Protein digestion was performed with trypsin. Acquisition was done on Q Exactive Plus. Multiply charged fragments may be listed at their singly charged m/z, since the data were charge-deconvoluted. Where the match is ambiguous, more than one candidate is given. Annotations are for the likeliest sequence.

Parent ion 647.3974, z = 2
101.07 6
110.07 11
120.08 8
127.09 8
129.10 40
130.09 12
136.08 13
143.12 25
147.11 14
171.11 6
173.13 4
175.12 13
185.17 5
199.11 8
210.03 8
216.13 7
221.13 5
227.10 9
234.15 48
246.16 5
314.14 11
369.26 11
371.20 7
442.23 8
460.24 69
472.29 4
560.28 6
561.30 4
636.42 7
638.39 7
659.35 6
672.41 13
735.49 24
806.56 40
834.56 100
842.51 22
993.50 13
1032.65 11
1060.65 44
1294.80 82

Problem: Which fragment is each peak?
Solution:
129.10 y1-H2O
130.09 y1-NH3
143.12 internal AV-CO
147.11 y1
171.11 internal AV
185.17 a2
199.11 internal PE-CO
216.13 y2-H2O
227.10 internal PE
234.15 y2
314.14 internal PES
369.26 b3
442.23 y4-H2O
460.24 y4
636.42 b6
638.39 precursor-H2O²⁺
735.49 b7
806.56 a8
834.56 b8
1060.65 b10

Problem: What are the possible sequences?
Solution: VLRPAVVVPESK
Posterior probability: 99%
Other candidates: nothing close